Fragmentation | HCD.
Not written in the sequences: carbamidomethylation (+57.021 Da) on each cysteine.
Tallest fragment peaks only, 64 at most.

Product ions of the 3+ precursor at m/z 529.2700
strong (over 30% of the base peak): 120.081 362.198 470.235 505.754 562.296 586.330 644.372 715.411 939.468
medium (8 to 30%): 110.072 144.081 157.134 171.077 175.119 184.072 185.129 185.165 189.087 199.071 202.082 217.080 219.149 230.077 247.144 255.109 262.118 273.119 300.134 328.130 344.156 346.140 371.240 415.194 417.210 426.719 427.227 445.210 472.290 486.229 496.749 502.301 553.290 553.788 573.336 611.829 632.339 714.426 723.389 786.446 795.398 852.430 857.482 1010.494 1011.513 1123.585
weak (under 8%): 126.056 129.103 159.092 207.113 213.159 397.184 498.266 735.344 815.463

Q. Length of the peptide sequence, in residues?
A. The peptide has 14 residues.

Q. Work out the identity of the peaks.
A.
175.12,y1 +R
371.24,y3 +PV
472.29,y4 +T
586.33,y5 +N
723.39,y6 +H
362.20,y6^2
852.43,y7 +E
426.72,y7^2
939.47,y8 +S
470.24,y8^2
1010.49,y9 +A
505.75,y9^2
1123.59,y10 +L
562.30,y10^2
611.83,y11^2 +V
217.08,b2 +ES
496.75,y9-H2O^2
553.29,y10-H2O^2
553.79,y10-NH3^2
199.07,b2-H2O
346.14,b3-H2O
445.21,b4-H2O
189.09,a2
157.13,internal-LA-CO
185.13,internal-LA
185.17,internal-VL-CO
213.16,internal-VL
219.15,internal-FV-CO
247.14,internal-FV
110.07,immonium H
120.08,immonium F

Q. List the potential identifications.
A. ESFVLASEHNTPVR (almost certain, 99%)

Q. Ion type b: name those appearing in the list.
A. b2.

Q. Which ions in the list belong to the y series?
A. y1, y3, y4, y5, y6, y7, y8, y9, y10 and y11.